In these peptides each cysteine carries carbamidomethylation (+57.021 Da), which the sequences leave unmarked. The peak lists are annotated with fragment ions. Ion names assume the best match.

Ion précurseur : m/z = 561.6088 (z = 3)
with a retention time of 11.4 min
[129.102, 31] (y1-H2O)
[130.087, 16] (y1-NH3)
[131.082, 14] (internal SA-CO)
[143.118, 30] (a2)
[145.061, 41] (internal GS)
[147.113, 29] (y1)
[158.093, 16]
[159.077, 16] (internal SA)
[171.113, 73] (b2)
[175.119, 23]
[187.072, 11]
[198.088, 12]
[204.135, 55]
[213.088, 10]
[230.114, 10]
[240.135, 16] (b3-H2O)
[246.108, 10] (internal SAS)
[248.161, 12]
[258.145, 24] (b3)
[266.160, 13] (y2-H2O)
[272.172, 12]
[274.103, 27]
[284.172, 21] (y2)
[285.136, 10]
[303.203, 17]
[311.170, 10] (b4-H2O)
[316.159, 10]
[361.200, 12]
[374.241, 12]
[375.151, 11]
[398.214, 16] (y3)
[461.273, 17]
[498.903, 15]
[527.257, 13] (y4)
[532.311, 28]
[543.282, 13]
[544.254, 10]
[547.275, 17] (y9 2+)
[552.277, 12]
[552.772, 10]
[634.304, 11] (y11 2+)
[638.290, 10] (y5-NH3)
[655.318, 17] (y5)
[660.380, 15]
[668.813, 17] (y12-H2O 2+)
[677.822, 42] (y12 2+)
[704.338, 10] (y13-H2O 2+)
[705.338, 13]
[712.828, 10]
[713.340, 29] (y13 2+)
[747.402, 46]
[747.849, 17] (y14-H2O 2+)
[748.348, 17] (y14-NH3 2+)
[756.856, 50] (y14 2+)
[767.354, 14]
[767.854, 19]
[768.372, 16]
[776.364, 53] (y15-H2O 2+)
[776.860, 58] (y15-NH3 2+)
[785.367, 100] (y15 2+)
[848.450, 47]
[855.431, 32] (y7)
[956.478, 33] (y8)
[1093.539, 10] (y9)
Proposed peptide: LGSASSSHTSIQENHK - very high
Modified residues: none; Formula: C68H111N23O27; Calculated mass: 1681.8020 Da; Mass error: +1.5 ppm; Backbone bonds with an ion: 13 of 15; Observed mass: 1681.805 Da

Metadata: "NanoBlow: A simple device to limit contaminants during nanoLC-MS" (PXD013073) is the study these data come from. The sample was taken from Mus musculus. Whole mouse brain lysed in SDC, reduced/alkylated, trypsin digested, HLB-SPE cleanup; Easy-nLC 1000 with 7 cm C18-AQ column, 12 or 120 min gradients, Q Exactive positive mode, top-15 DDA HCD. Sample details: material: brain tryptic digest; dose: 500 ng peptide injected. Protease used: trypsin. Fragmentation: HCD; instrument: Q Exactive.